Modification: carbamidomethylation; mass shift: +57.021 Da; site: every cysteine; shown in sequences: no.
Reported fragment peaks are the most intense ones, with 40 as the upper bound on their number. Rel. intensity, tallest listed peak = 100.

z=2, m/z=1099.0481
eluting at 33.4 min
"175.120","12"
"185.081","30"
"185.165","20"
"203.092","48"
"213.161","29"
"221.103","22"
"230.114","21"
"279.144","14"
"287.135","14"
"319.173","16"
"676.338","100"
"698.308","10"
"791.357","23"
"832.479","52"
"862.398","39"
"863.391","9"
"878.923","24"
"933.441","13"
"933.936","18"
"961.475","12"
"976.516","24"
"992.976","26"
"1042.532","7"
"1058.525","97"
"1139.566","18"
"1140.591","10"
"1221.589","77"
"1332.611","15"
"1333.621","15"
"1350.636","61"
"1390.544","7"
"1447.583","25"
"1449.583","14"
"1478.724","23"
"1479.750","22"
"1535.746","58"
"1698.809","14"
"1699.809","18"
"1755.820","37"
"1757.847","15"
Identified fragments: y7 at 676.338, y11 at 1058.525, y12 at 1221.589, y13 at 1350.636, y15 at 1535.746, y9 at 862.398, y17 at 1755.820, b2 at 213.161, y19(2+) at 992.976, b9 at 976.516, y14 at 1478.724, y8 at 791.357, internal TQ at 230.114, a2 at 185.165, b10 at 1139.566, y18-NH3(2+) at 933.936, y16+i at 1699.809, y3 at 319.173, y13-NH3 at 1333.621, y13-H2O at 1332.611, y16 at 1698.809, internal TQG at 287.135, y18-H2O(2+) at 933.441, y10 at 961.475, y1 at 175.120
Best candidate: IVTQGYGKEYPVADNGSVSGR
Estimated confidence: high, 99%
Alternatives: none
Chemical formula: C95H149N27O33
Share of listed intensity explained: 72%
Cleavages seen: 14 of 20
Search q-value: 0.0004
Neutral mass: 2196.082 Da

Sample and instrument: Proteolysis was carried out with trypsin. Mass spectrometer Q Exactive HF, fragmentation HCD.